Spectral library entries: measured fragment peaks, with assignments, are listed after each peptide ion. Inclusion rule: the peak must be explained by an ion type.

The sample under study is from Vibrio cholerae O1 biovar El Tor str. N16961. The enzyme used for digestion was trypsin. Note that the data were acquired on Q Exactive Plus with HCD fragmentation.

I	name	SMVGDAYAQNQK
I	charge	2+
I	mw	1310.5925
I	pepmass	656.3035
mz;Abund;ion
101.071;102;Imm-Q
129.102;999;y1-H2O
130.085;202;y1-NH3
136.075;312;Imm-Y
147.112;356;y1
191.084;479;a2
219.079;400;b2
244.092;39;internal-GDA
258.143;144;y2-NH3
272.124;79;internal-VGD
318.147;79;b3
389.214;150;y3
442.202;35;internal-AQNQ
517.267;42;y4
588.309;272;y5
751.371;257;y6
822.404;202;y7
937.432;158;y8
977.434;37;y9-NH3
994.454;543;y9
1093.528;205;y10
//
Match probability: 0.99